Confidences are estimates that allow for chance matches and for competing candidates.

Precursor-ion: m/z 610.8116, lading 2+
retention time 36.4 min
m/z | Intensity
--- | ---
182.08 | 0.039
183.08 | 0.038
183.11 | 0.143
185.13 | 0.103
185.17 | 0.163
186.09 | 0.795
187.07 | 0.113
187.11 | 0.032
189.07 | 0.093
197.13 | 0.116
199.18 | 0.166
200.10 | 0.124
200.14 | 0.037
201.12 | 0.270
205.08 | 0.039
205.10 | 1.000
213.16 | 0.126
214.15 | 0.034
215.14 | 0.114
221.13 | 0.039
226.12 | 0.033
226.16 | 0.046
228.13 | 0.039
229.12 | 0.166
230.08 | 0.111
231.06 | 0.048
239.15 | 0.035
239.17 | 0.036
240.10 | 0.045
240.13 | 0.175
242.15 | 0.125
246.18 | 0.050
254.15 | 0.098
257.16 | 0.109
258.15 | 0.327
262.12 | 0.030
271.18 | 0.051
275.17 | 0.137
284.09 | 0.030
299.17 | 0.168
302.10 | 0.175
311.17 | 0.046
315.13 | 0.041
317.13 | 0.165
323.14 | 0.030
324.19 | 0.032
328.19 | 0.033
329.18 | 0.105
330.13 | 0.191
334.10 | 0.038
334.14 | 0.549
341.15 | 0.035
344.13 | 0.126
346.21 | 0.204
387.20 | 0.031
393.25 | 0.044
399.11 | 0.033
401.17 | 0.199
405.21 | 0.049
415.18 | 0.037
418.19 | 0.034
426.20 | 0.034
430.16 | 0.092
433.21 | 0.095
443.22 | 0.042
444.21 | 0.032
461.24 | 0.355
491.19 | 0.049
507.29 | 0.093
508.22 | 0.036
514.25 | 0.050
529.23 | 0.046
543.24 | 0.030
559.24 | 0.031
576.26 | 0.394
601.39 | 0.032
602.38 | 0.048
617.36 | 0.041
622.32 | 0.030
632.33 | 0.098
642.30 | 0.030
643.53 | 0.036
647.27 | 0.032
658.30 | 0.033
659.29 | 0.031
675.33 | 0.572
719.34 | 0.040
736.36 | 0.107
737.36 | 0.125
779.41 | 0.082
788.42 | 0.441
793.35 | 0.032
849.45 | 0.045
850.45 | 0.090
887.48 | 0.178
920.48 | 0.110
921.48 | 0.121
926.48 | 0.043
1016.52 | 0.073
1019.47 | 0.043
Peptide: GFEVIVDDAQK
Chance of being right: 0.99
Other possibilities: none
Mods: none | Monoisotopic mass: 1219.6085 Da | Error: +0.1 ppm | Intensity explained: 47% | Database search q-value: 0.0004 | Neutral mass: 1219.609 Da
Peaks accounted for:
275.17 y2
346.21 y3
461.24 y4
576.26 y5
675.33 y6
788.42 y7
887.48 y8
1016.52 y9
205.10 b2
334.14 b3
433.21 b4
257.16 y2-H2O
258.15 y2-NH3
329.18 y3-NH3
444.21 y4-NH3
559.24 y5-NH3
405.21 a4
302.10 int. DDA
315.13 int. DAQ
328.19 int. IVD
330.13 int. VDD
401.17 int. VDDA
430.16 int. DDAQ
443.22 int. IVDD

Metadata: Sample conditions: organism: Escherichia coli prey with Bdellovibrio bacteriovorus predator; strain: B. bacteriovorus HD100 Δbd0875 on E. coli S17-1; material: empty bdelloplasts enriched by Percoll gradient; genotype: predator deletion of bd0875 (MIDAS adhesin). Digest: trypsin. Mass spectrometer: Q Exactive. Fragmentation method: HCD.